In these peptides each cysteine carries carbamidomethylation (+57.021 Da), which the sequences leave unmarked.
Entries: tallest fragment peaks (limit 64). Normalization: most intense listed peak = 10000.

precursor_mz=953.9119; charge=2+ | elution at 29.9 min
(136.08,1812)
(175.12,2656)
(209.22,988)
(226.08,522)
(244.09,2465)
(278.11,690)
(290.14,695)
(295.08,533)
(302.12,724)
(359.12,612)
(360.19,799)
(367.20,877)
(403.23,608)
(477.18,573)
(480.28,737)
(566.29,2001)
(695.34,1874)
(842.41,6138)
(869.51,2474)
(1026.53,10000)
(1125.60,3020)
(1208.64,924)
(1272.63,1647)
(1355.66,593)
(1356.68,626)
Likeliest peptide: NEDEM[Oxidation]M[Oxidation]VAIFEYIDR - almost certain, 99%
PTMs: oxidation on M5 and oxidation on M6; Formula: C81H123N19O30S2; Error: -1.7 ppm; Share of listed intensity explained: 79%; Backbone bonds with an ion: 11 of 14; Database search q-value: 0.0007; Protein's organism: Homo sapiens; Precursor neutral mass: 1905.809 Da; Order not shown by the fragments: N1-E2, E4-M5, A8-I9
Peak annotations: imm. Y (136.08) | y(1)+ (175.12) | b(2)-H2O+ (226.08) | b(2)+ (244.09) | y(2)+ (290.14) | M[Oxidation]M[Oxidation] internal (295.08) | b(3)+ (359.12) | y(3)+ (403.23) | y(4)+ (566.29) | y(5)+ (695.34) | y(6)+ (842.41) | y(8)+ (1026.53) | y(9)+ (1125.60) | y(10)+ (1272.63) | y(11)-CH4SO+ (1355.66)

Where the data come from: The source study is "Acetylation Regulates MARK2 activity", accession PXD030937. Sample source (organism): Homo sapiens. MARK2-KR immunoprecipitated from transfected 293A cells, SDS-PAGE, band excised, reduced, alkylated, in-gel trypsin digested, C18 desalted; Easy nLC 1200, PepMap C18 25 cm, 60 min gradient, Q Exactive HF DDA top15 HCD; Proteome Discoverer search with phospho and acetyl variable modifications. Conditions of this sample: strain: 293A; material: immunopurified MARK2 gel band from transfected cells; genotype: MARK2-K82R (kinase inactive) overexpression. Proteins were proteolysed with trypsin. Acquisition: HCD on Q Exactive HF.